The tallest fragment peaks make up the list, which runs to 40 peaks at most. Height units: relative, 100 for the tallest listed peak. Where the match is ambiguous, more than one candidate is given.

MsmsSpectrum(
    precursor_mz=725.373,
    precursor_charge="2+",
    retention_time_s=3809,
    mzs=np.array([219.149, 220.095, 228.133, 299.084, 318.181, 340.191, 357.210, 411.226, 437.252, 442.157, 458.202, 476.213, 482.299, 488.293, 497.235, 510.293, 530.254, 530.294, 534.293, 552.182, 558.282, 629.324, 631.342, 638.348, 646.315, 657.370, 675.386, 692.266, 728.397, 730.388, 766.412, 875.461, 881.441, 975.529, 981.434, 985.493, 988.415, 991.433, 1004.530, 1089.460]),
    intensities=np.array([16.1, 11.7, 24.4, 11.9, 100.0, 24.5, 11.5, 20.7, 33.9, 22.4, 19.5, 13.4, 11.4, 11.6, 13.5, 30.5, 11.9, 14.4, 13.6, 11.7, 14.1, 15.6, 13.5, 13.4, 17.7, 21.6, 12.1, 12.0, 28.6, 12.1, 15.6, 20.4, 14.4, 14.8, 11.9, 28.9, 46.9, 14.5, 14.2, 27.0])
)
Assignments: 220.095 y2+, 476.213 y4+, 646.315 y6+, 985.493 y9+, 318.181 b3+, 675.386 b6+, 875.461 b8+, 458.202 y4-H2O+, 657.370 b6-H2O+, 219.149 a2+, 411.226 int(PIEA), 510.293 int(PIEAV), 638.348 int(PIEAVQ)
Best hit: FVAFPIEAVQQSN [99%]
Theoretical neutral mass: 1448.7300 Da; Intensity explained: 41%; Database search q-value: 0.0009; Precursor neutral mass: 1448.731 Da; Specificity: one end was not made by the enzyme

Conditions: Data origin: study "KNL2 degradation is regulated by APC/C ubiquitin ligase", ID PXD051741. The sample derives from Arabidopsis thaliana. Sample details: extract: IgG bead affinity purification, in-gel tryptic digest. Peptides were produced with trypsin as the protease. Mass spectrometer: maXis.